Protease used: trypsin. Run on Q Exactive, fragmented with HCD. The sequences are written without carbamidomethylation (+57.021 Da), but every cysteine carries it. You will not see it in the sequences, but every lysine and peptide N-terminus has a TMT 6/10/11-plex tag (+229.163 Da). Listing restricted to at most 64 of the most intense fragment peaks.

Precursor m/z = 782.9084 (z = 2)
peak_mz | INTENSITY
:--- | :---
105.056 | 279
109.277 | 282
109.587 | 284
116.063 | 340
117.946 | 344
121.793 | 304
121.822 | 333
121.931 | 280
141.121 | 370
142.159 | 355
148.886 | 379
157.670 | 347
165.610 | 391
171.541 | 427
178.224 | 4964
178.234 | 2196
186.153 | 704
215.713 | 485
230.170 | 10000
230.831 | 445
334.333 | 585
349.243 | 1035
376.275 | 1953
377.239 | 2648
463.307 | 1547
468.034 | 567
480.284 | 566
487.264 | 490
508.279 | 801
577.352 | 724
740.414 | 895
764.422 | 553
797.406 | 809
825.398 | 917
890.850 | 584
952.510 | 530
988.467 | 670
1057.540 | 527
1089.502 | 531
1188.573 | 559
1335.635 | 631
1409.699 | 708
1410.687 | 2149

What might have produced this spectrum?
FMTSEYNSK
Confidence in the match: very high

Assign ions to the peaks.
230.170: whole tag, 377.239: b_1, 376.275: y_1, 463.307: y_2, 349.243: a_1, 825.398: b_5, 740.414: y_4, 797.406: a_5, 508.279: b_2, 577.352: y_3, 988.467: b_6, 480.284: a_2, 1188.573: y_8, 1057.540: y_7